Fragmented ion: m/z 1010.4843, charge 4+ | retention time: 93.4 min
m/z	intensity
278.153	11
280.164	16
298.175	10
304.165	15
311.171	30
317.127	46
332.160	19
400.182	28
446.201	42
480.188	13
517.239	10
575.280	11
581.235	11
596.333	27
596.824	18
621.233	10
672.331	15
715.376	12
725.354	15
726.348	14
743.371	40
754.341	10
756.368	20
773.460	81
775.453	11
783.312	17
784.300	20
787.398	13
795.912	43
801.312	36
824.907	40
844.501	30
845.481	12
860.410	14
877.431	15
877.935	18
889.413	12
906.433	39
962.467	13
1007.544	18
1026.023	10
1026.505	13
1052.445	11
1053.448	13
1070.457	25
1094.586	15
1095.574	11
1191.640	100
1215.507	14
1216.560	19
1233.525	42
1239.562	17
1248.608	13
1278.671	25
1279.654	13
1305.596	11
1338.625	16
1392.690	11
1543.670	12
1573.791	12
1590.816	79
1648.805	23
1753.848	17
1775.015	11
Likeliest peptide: NMAYTGYPTAYPAAAPAYNPSLYPTNSPSYAPATLLMK - 90%
Modified residues: none
Elemental formula: C186H272N42O55S2
Monoisotopic mass: 4037.9220 Da
Mass error: -3.4 ppm
Matched intensity: 67%
Measured neutral mass: 4037.908 Da
Explained peaks: 1191.640 is y11, 773.460 is y7, 1590.816 is y15, 317.127 is b3, 795.912 is y15²⁺, 1233.525 is b11, 446.201 is int(PAYN), 801.312 is b7, 844.501 is y8, 311.171 is int(PAAA), 400.182 is int(PTNS), 596.333 is y11²⁺, 1070.457 is b10, 1278.671 is y12, 784.300 is b7-NH3, 332.160 is int(AYP), 1007.544 is y9, 877.935 is y16²⁺ isotope, 1753.848 is y16, 783.312 is b7-H2O, 280.164 is int(PSL-H2O), 1094.586 is y10, 877.431 is y16²⁺, 1215.507 is b11-H2O, 1053.448 is b10-NH3, 1248.608 is y23²⁺, 480.188 is b4, 787.398 is y15-NH3²⁺, 1543.670 is b15, 1573.791 is y15-NH3, 278.153 is y2, 581.235 is b5, 1052.445 is b10-H2O, 298.175 is int(PSL), 621.233 is b6-NH3, 1026.023 is y19²⁺

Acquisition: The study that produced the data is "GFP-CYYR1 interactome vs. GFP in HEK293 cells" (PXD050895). The sample was prepared from Homo sapiens. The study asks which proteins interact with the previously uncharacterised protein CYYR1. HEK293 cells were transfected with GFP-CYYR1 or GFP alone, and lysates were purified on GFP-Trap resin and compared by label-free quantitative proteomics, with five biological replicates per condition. Recorded for this sample: strain: HEK293; material: cell lysate; extract: GFP-Trap affinity pull-down. The proteins were cleaved with trypsin. Acquisition details: instrument Q Exactive HF-X, fragmentation HCD.